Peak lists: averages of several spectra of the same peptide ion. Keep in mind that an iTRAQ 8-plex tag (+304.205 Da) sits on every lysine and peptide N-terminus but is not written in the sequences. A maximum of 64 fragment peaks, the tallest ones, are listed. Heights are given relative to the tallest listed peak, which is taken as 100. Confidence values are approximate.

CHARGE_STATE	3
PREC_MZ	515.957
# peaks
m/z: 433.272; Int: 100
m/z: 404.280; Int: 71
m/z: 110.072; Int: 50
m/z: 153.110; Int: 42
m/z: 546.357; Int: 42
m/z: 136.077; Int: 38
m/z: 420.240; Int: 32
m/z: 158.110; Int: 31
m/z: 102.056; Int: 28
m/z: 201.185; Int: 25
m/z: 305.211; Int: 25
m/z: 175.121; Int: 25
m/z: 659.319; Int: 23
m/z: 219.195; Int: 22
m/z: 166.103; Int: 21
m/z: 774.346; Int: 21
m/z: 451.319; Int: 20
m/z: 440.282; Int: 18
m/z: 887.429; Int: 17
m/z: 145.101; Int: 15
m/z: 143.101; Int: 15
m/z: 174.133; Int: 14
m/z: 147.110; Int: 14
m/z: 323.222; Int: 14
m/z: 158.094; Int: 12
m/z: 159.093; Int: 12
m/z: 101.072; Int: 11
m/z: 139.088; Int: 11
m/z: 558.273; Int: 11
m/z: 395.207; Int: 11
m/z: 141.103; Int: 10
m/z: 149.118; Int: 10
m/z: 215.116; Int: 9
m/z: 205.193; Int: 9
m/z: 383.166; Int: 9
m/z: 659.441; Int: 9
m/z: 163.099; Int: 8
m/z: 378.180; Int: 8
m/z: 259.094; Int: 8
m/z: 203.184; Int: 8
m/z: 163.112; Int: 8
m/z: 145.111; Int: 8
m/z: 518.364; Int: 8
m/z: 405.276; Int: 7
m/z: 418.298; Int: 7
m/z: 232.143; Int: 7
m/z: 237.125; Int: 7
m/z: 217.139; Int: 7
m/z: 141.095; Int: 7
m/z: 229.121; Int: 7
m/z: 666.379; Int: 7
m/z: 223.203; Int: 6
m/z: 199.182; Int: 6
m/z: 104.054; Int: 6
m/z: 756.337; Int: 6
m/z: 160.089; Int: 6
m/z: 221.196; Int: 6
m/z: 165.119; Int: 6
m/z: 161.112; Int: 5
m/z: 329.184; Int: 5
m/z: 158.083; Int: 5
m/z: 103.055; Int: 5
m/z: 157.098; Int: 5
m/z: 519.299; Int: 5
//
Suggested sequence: QILLDTYYGR
Confidence in the match: 0.99
Modifications: only the fixed ones | Calculated monoisotopic mass: 1544.8505 Da | Explained intensity: 38% | From protein: Bifunctional aldehyde-alcohol dehydrogenase AdhE (adhE, P0A9Q7) | Residues: 856-865 | Species: Escherichia coli
Interpreted peaks: b1 (433.272), b2 (546.357), immonium Y (136.077), tag ion (305.211), y1 (175.121), y5 (659.319), y6 (774.346), y7 (887.429), y1-NH3 (158.094), immonium Q (101.072), y4 (558.273), y3 (395.207), y2-NH3 (215.116), b3 (659.441), y3-NH3 (378.180), a2 (518.364), a1 (405.276), y2 (232.143), y6-H2O (756.337)

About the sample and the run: Sample from Escherichia coli. Acquired with HCD fragmentation.